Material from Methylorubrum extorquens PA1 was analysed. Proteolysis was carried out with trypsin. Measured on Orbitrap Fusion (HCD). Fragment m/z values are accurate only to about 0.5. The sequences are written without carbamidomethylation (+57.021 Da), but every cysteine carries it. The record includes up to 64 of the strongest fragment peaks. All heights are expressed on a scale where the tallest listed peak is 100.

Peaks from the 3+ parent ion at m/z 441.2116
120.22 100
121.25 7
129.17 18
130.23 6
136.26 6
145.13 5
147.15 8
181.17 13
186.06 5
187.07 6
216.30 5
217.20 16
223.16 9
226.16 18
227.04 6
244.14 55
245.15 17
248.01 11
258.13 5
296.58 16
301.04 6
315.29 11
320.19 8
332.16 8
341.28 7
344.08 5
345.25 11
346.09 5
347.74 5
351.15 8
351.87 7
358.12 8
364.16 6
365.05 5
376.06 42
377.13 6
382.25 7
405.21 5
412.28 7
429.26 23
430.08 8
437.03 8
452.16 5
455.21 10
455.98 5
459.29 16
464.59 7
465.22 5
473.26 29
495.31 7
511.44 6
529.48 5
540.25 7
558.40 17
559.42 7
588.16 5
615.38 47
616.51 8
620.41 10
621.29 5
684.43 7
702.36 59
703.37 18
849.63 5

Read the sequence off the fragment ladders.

The 3+ precursor ion, m/z 441.2116, has neutral mass 1320.613 Da.

y fragments, read from the C-terminus, starting with one water and one proton (19.018):
y1 147.15: +128.13 = K/Q
y2 244.14: +96.99 = P
y3 315.29: +71.15 = A
y4 429.26: +113.97 = N
y5 558.40: +129.14 = E
y6 615.38: +56.98 = G
y7 702.36: +86.98 = S
y8 849.63: +147.27 = F
Mass difference, last y ion to MH+: 471.99 = a gap of unknown composition

The b ladder begins at 1.007 (a proton) and is read from the N-terminus:
b2 216.30: +215.29 = a mass that would fit K/Q + S, or N + T
b3 376.06: +159.76 = C(+57.02)
b4 473.26: +97.20 = P
b5 620.41: +147.15 = F

These steps get as far as {215.29}CPFSGENAP(K/Q), leaving the gaps open.

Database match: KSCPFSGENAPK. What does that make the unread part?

215.29: KS, 215.127 by calculation
Calculated mass 1320.613 Da; observed 1320.613 Da.

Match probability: 0.99
Ions assigned:
120.22: F immonium
129.17: y1-H2O
147.15: y1
216.30: b2
226.16: y2-H2O
244.14: y2
315.29: y3
345.25: b6-H2O++
351.87: y7++
376.06: b3
377.13: b3 M+1
412.28: y4-NH3
429.26: y4
430.08: y4 M+1
455.21: b4-H2O
473.26: b4
558.40: y5
559.42: y5 M+1
615.38: y6
616.51: y6 M+1
620.41: b5
621.29: b5 M+1
702.36: y7
703.37: y7 M+1
849.63: y8